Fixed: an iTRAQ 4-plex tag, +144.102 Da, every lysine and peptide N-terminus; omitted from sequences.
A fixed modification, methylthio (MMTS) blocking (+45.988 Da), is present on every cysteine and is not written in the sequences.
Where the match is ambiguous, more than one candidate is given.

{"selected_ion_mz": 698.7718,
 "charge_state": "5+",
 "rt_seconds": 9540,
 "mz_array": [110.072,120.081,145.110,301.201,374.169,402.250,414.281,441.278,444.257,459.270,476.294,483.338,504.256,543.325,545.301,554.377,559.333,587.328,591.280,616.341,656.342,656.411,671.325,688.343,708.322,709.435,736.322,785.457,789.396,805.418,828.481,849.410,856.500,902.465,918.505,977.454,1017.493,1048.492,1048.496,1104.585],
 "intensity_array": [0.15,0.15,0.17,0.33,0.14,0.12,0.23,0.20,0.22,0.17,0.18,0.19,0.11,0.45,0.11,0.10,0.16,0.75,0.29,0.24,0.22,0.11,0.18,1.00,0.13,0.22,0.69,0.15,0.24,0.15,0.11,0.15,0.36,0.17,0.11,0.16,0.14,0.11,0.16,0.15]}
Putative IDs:
- VASGQCIQALAPKLPEFIGGSADLTPSNNTR: 90%
Theoretical neutral mass: 3488.7999 Da
Matched intensity: 56%
Bonds covered: 13 of 30
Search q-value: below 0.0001
From protein: Transketolase (tkt-2, B7JBD0)
Location: 358-388
Organism: Acidithiobacillus ferrooxidans
Residues the ladder does not order: V1-S3, L10-A22, N28-R31
Peak labels: 120.08 Imm-F, 145.11 intact tag, 374.17 PEF internal, 402.25 b3, 459.27 b4, 504.26 y4, 554.38 LAPK internal, 559.33 a5, 587.33 b5, 591.28 y5, 688.34 y6, 709.44 PKLPE internal, 736.32 b6, 789.40 y7, 849.41 b7, 902.47 y8, 977.45 b8, 1017.49 y9, 1048.50 b9

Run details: Species of origin: Acidithiobacillus ferrooxidans ATCC 53993. Conditions of this sample: strain: ATCC 53993; material: cells; itraq mix: control (114), adapted to 100 mM CdSO4 (115), 60 min shock in 75 mM CdSO4 (116). Peptides were generated by digestion with trypsin. Mass spectrometer: TripleTOF 5600.